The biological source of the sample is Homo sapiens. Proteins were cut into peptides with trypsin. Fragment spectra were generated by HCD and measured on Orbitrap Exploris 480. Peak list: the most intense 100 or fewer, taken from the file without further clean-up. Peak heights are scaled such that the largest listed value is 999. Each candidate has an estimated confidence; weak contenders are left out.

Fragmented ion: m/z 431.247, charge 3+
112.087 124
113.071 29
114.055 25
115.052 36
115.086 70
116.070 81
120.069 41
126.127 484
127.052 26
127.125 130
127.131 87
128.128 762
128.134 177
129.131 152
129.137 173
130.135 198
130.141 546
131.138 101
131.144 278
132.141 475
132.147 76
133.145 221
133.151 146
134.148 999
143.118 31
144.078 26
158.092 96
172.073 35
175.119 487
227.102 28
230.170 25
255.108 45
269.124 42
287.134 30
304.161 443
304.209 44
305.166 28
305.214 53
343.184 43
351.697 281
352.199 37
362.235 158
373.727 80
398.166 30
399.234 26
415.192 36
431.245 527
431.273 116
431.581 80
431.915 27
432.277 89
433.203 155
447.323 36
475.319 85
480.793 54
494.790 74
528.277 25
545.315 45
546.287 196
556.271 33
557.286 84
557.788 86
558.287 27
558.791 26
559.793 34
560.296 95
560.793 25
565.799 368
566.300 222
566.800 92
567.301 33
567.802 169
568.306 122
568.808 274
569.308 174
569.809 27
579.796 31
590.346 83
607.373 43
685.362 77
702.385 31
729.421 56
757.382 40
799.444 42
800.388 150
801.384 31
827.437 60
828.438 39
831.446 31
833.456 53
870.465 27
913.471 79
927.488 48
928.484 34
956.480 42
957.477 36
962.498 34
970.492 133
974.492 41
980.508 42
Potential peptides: {"[+304.2071]-GLDRIEER": "almost certain"}
Modified residues: a TMTpro tag on the N-terminus
Chemical formula: C48[13C]7H95N15[15N]2O18
Intensity explained: 71%
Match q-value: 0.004
From protein: Perilipin-2 (PLIN2, Q99541)
Order taken from the database: none
Interpreted peaks: y1 (175.119); y2 (304.161); y3 (433.203); y4 (546.287); y5 (702.385); y5 2+ (351.697); b1 (362.235); b2 (475.319); b3 (590.346); b4 2+ (373.727); b6 2+ (494.790); y1-NH3 (158.092); y2-NH3 (287.134); y3-H2O (415.192); y4-H2O (528.277); y5-NH3 (685.362); y5-NH3 2+ (343.184); y6-NH3 (800.388); y7-NH3 (913.471); b4-NH3 (729.421); a2 (447.323); prec 3+ (431.245); int(RIE) (399.234); Imm-R-NH3 (112.087); intact tag (305.214); tag reporter (126.127); tag reporter (127.125); tag reporter (127.131); tag reporter (128.128); tag reporter (128.134); tag reporter (129.131); tag reporter (129.137); tag reporter (130.135); tag reporter (130.141); tag reporter (131.138); tag reporter (131.144); tag reporter (132.141); tag reporter (132.147); tag reporter (133.145); tag reporter (133.151); tag reporter (134.148); y2 isotope (305.166); y5 2+ isotope (352.199); prec 3+ isotope (431.581); prec 3+ 2nd isotope (431.915); y6-NH3 isotope (801.384)